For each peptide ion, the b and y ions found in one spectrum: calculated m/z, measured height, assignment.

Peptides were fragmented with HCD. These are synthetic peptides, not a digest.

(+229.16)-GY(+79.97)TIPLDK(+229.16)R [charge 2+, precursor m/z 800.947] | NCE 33
175.119 | 9 y1;
287.192 | 3 b1;
530.221 | 4 b2;
532.377 | 100 y2;
631.269 | 7 b3;
647.404 | 5 y3;
657.855 | 1 y8^2+;
713.891 | 5 b8^2+;
744.353 | 25 b4;
857.541 | 25 y5;
954.490 | 4 b6;
970.625 | 3 y6;
1069.517 | 51 b7;
1071.672 | 3 y7

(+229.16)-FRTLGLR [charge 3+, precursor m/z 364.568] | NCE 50
175.119 | 100 y1;
267.173 | 9 b2^2+;
288.203 | 5 y2;
317.697 | 2 b3^2+;
345.224 | 23 y3;
377.239 | 25 b1;
458.309 | 10 y4;
559.356 | 6 y5

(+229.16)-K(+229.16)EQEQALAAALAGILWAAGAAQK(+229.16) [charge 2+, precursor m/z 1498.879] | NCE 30
376.276 | 36 y1;
504.334 | 28 y2;
575.371 | 28 y3;
587.428 | 26 b1;
646.409 | 9 y4;
703.430 | 45 y5;
716.471 | 15 b2;
774.467 | 45 y6;
806.477 | 20 b11^2+;
841.996 | 14 b12^2+;
844.529 | 11 b3;
845.504 | 38 y7;
870.506 | 30 b13^2+;
927.048 | 9 b14^2+;
973.572 | 24 b4;
1031.583 | 37 y8;
1101.630 | 22 b5;
1144.668 | 42 y9;
1172.668 | 25 b6;
1285.752 | 27 b7;
1314.773 | 15 y11;
1356.789 | 22 b8;
1385.810 | 10 y12;
1427.826 | 15 b9;
1498.863 | 100 b10

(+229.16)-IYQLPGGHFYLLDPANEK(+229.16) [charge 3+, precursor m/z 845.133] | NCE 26
376.276 | 1 y1;
548.311 | 3 b8^2+;
621.845 | 3 b9^2+;
703.377 | 5 b10^2+;
747.460 | 1 b4;
759.919 | 5 b11^2+;
787.451 | 8 y5;
816.461 | 3 b12^2+;
844.513 | 100 b5;
873.974 | 8 b13^2+;
902.478 | 3 y6;
1015.562 | 2 y7;
1128.646 | 1 y8

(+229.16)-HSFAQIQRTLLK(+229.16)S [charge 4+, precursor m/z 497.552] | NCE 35
106.050 | 4 y1;
184.118 | 12 b1^2+;
227.634 | 20 b2^2+;
301.168 | 28 b3^2+;
336.687 | 21 b4^2+;
367.229 | 52 b1;
399.895 | 3 b8^3+;
400.716 | 16 b5^2+;
433.577 | 3 b9^3+;
454.261 | 75 b2;
457.258 | 2 b6^2+;
463.308 | 40 y2;
473.816 | 7 y6^2+;
537.845 | 62 y7^2+;
576.392 | 23 y3;
594.387 | 100 y8^2+;
601.330 | 26 b3;
628.052 | 5 b12^3+;
658.417 | 93 y9^2+;
672.367 | 30 b4;
689.476 | 6 y4;
693.935 | 88 y10^2+;
706.404 | 10 b10^2+;
767.469 | 9 y11^2+;
790.524 | 7 y5;
800.425 | 10 b5;
810.985 | 2 y12^2+;
913.509 | 2 b6

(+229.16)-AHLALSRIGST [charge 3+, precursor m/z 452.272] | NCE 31
120.066 | 4 y1;
207.098 | 1 y2;
219.637 | 22 b2^2+;
276.179 | 30 b3^2+;
301.207 | 12 b1;
311.697 | 22 b4^2+;
368.239 | 1 b5^2+;
438.266 | 100 b2;
489.806 | 3 b7^2+;
533.304 | 3 y5;
551.350 | 6 b3;
574.859 | 3 b9^2+;
618.375 | 4 b10^2+;
620.336 | 30 y6;
622.387 | 6 b4;
733.420 | 51 y7;
804.457 | 50 y8;
917.541 | 4 y9

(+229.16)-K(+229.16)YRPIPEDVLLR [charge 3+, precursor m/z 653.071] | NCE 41
175.119 | 56 y1;
288.203 | 5 y2;
294.218 | 2 b1^2+;
375.749 | 2 b2^2+;
401.287 | 2 y3;
453.800 | 9 b3^2+;
500.355 | 39 y4;
502.326 | 2 b4^2+;
558.868 | 3 b5^2+;
587.428 | 3 b1;
604.362 | 2 y10^2+;
615.382 | 8 y5;
671.916 | 5 b7^2+;
729.429 | 100 b8^2+;
744.425 | 2 y6;
750.491 | 3 b2;
778.964 | 16 b9^2+;
835.506 | 12 b10^2+;
841.478 | 19 y7;
892.048 | 18 b11^2+;
954.562 | 2 y8;
1051.615 | 22 y9;
1457.852 | 2 b8

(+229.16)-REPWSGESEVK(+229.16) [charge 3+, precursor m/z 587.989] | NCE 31
258.161 | 30 b2^2+;
376.276 | 81 y1;
386.271 | 6 b1;
399.727 | 7 b4^2+;
443.243 | 20 b5^2+;
471.753 | 19 b6^2+;
475.344 | 75 y2;
515.314 | 14 b2;
536.275 | 100 b7^2+;
579.791 | 28 b8^2+;
604.387 | 43 y3;
624.327 | 18 y9^2+;
644.312 | 89 b9^2+;
691.419 | 68 y4;
693.846 | 30 b10^2+;
820.461 | 15 y5;
877.483 | 17 y6;
964.515 | 24 y7;
1071.542 | 6 b7;
1247.647 | 19 y9

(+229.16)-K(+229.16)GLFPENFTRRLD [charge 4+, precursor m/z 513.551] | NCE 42
134.045 | 3 y1;
247.129 | 2 y2;
280.169 | 1 y4^2+;
294.218 | 5 b1^2+;
322.728 | 18 b2^2+;
330.693 | 1 y5^2+;
379.270 | 83 b3^2+;
403.230 | 8 y3;
404.227 | 7 y6^2+;
452.805 | 100 b4^2+;
461.249 | 18 y7^2+;
501.331 | 3 b5^2+;
550.324 | 5 b10^3+;
565.852 | 20 b6^2+;
574.296 | 8 y9^2+;
622.874 | 11 b7^2+;
647.831 | 3 y10^2+;
732.883 | 6 y12^2+;
757.534 | 4 b3